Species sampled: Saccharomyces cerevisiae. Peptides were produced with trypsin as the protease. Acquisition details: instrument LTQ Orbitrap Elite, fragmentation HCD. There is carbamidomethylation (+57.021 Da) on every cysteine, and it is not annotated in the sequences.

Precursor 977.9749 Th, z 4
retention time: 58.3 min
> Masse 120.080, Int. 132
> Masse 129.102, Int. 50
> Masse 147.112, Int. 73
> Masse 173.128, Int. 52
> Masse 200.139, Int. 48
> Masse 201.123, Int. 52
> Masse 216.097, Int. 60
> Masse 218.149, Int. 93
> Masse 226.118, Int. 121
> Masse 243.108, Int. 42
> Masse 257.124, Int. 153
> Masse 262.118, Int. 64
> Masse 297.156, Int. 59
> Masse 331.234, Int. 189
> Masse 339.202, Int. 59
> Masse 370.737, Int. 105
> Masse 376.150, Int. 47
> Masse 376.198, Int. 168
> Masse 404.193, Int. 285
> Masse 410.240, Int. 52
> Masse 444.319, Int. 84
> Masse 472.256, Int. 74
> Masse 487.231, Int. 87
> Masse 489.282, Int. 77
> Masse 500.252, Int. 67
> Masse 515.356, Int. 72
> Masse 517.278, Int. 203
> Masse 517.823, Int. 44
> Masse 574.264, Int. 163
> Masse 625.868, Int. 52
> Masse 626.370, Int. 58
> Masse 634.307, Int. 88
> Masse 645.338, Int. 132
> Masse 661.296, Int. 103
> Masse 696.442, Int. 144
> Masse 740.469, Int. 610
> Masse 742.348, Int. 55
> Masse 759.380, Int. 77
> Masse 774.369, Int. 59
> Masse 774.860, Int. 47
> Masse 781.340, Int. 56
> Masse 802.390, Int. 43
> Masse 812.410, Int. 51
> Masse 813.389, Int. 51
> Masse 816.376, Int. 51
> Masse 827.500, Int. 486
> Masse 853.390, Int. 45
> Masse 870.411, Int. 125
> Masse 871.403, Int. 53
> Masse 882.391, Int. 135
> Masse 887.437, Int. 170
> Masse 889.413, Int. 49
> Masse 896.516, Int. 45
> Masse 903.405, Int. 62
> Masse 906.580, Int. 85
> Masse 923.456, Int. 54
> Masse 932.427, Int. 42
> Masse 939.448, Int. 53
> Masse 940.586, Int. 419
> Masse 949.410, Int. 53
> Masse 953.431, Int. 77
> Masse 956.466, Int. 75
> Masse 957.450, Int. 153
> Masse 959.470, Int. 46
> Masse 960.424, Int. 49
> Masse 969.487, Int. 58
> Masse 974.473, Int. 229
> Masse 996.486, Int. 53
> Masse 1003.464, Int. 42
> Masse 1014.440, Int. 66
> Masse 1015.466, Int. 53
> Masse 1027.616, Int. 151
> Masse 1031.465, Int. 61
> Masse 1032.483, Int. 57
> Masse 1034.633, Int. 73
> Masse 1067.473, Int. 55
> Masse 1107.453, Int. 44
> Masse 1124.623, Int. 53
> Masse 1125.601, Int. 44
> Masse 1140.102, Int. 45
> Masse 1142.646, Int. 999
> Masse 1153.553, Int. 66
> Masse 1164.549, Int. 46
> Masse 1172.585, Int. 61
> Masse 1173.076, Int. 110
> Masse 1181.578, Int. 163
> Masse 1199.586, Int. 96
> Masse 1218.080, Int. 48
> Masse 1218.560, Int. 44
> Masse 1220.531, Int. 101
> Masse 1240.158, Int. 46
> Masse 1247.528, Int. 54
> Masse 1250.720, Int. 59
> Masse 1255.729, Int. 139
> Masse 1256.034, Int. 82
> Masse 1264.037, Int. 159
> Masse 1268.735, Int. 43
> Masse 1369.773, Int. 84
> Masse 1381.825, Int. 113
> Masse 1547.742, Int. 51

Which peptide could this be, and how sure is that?
AANFIQNQSPQFNSPYDSNNSNTNLN(deam)SLSPQAILAK
Estimated confidence: 0.99

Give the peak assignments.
[(120.080, "F immonium"), (129.102, "y1-H2O"), (147.112, "y1"), (200.139, "y2-H2O"), (201.123, "y2-NH3"), (216.097, "int. QS"), (218.149, "y2"), (226.118, "int. PQ"), (243.108, "int. QN"), (257.124, "b3"), (262.118, "int. NF"), (297.156, "int. PQA"), (331.234, "y3"), (370.737, "y7^2+"), (376.150, "int. PYD"), (376.198, "a4"), (404.193, "b4"), (410.240, "int. PQAI"), (444.319, "y4"), (487.231, "int. PQFN"), (489.282, "a5"), (500.252, "b5-NH3"), (515.356, "y5"), (517.278, "b5"), (574.264, "int. PQFNS"), (645.338, "b6"), (740.469, "y7"), (742.348, "b7-NH3"), (759.380, "b7"), (827.500, "y8"), (870.411, "b8-NH3"), (887.437, "b8"), (940.586, "y9"), (956.466, "b9-H2O"), (957.450, "b9-NH3"), (974.473, "b9"), (1027.616, "y10"), (1124.623, "y11-H2O"), (1142.646, "y11"), (1172.585, "y22-H2O^2+"), (1173.076, "y22-NH3^2+"), (1181.578, "y22^2+"), (1199.586, "b11"), (1255.729, "y12"), (1369.773, "y13")]

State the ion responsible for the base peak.
The signal at m/z 1142.646 is annotated y11: the last 11 residues (NSLSPQAILAK), charge 1+.